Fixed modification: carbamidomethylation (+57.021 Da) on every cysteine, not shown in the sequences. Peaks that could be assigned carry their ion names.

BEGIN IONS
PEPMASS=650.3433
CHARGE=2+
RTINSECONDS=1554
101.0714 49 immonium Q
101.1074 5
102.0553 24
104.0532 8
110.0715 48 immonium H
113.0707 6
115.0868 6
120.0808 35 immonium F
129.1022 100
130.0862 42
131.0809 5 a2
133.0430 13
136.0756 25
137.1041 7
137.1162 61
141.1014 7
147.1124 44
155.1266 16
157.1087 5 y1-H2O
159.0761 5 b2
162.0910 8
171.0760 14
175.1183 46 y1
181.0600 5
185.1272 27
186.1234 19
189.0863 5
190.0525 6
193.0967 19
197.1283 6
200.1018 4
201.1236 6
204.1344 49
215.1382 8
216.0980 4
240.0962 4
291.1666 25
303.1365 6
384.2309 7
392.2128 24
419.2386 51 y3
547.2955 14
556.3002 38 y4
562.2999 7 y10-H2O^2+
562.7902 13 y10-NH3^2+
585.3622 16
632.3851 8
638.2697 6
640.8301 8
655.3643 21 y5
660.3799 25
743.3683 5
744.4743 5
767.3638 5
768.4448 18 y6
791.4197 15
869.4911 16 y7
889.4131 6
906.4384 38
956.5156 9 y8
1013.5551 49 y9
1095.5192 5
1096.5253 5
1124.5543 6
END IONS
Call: ASQGSTLVHPFR (99%)
Modifications: none; Molecular formula: C57H90N18O17; Intensity explained: 35%; Protein match: Nucleolar protein 14 (NOP14, P78316); Position in protein: 628-639; Order not shown by the fragments: A1-S2, P10-F11

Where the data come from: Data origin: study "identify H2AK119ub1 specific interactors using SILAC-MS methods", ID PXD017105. Species: Homo sapiens. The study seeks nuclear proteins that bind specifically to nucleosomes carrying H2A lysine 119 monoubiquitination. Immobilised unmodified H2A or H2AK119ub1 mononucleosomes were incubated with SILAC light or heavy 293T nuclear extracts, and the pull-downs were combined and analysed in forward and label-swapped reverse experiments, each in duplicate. Recorded for this sample: strain: HEK293T; material: nuclear extract pull-down; extract: mononucleosome pull-down, in-gel digest; bait: H2AK119ub1 mononucleosome and unmodified H2A mononucleosome mixed. The peptides result from digestion with trypsin. MS2 spectra: HCD, acquired on Q Exactive.